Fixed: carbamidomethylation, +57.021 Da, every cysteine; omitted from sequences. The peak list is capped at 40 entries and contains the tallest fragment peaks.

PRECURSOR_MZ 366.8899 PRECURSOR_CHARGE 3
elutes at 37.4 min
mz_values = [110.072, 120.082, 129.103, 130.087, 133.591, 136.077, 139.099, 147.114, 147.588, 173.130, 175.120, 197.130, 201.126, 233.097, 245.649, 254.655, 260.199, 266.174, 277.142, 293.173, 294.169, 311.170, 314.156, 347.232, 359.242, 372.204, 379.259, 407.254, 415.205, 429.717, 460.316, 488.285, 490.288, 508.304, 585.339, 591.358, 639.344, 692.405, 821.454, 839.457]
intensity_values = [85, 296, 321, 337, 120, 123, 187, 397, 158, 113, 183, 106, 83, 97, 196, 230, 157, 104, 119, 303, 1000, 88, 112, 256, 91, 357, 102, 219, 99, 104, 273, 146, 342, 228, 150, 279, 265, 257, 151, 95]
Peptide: RHITMLSIK - confident
Elemental formula: C48H87N15O12S; Cleavages seen: 7 of 8; Taxon: Homo sapiens; Observed mass: 1097.648 Da; Order taken from the database: R1-H2
Assigned peaks:
ion	m/z
Imm-H	110.072
y1-H2O	129.103
y1-NH3	130.087
y1	147.114
b2++	147.588
int. LS-CO	173.130
int. LS	201.126
int. TM	233.097
b4-H2O++	245.649
b4++	254.655
y2	260.199
a2	266.174
b2-NH3	277.142
b2	294.169
b5-H2O++	311.170
y3	347.232
a3	379.259
b3	407.254
y4	460.316
b4-H2O	490.288
b4	508.304
y5	591.358
b5	639.344
y6	692.405
b7-H2O	821.454
b7	839.457

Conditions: Sample species: Homo sapiens. Proteins were proteolysed with trypsin. These are HCD spectra.